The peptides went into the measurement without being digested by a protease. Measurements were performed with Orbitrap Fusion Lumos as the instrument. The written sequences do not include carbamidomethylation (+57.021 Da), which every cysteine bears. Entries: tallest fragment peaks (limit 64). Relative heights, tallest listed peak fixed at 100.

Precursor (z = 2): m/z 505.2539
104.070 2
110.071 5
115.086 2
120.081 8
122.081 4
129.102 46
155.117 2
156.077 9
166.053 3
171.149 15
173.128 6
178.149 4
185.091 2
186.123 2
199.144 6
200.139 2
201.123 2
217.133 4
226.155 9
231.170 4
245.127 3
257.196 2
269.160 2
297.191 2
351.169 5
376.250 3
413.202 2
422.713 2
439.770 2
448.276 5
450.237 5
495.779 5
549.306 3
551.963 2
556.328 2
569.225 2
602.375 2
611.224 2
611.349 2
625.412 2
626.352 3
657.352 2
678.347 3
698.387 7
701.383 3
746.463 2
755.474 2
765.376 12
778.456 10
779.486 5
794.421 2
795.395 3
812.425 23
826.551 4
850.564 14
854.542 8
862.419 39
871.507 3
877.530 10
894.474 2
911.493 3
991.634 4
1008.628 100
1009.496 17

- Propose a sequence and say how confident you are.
  FPSEVVGKM[+15.9949] - 0.99

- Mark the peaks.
  * 1009.496 = parent
* 765.376 = y7
* 120.081 = immonium F
* 351.169 = y3
* 450.237 = y4
* 217.133 = a2
* 166.053 = y1
* 678.347 = y6
* 245.127 = b2
* 549.306 = y5
* 701.383 = y7-CH4SO
* 422.713 = y8-H2O++

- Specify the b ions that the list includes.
  b2.

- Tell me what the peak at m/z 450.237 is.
  The ion y4 gives the peak at m/z 450.237; it corresponds to the last 4 residues (VGKM), charge 1+.

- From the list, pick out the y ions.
  y1, y3, y4, y5, y6 and y7.